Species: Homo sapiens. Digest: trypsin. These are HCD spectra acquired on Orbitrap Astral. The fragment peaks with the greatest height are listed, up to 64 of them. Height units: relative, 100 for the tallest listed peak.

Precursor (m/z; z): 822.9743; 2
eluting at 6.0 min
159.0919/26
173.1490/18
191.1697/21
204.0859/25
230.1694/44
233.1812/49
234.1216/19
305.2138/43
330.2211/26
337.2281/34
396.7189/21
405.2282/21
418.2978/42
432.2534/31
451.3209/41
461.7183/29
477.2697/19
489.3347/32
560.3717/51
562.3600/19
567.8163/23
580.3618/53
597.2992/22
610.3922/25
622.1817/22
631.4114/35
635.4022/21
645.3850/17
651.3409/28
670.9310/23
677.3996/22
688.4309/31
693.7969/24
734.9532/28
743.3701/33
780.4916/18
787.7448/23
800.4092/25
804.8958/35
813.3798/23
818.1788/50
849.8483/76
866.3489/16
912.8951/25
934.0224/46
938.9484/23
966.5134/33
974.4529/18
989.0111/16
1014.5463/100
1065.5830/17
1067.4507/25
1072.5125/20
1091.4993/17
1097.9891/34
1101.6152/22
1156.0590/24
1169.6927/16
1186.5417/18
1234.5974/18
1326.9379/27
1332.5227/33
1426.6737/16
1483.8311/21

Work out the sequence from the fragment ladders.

With a charge of 2+, the precursor at m/z 822.9743 amounts to 1643.934 Da as a neutral molecule.

Here is the y series, read from the C-terminus and starting from water plus a proton (19.018):
y1 451.3209: +432.3031 = K(+304.21)
y2 580.3618: +129.0409 = E
y(n) 1014.5463: +434.1845 = residues not identified by this step
Subtract the last y ion from the whole peptide (MH+): 630.40 = residues not identified by this step

From a start of one proton (1.007), the b ions read from the N-terminal end:
b1 418.2978: +417.2905 = L/I with the terminal +304.21
b2 489.3347: +71.0369 = A
b3 560.3717: +71.0370 = A
b4 631.4114: +71.0397 = A
b5 688.4309: +57.0195 = G
b7 966.5134: +278.0825 = perhaps D + Y, or M + M(+15.99) (order unknown)
b8 1065.5830: +99.0696 = V
Taking water and the last b ion from MH+ leaves 561.35 = perhaps E + K(+304.21) (order unknown)

Partial sequence: (tmtpro)-LAAAG[278.0825]VEK(tmtpro). Mass does not tell L from I, so L stands for either.

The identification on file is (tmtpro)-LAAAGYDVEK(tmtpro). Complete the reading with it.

278.0825: YD, 278.090 by calculation
The peptide's calculated mass is 1643.938 Da.

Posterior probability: 99%
Ion assignments:
intact tag 305.2138
b1 418.2978
y1 451.3209
b2 489.3347
b3 560.3717
y2-H2O 562.3600
y2 580.3618
b4 631.4114
b5 688.4309
b7 966.5134
y6 1014.5463
b8 1065.5830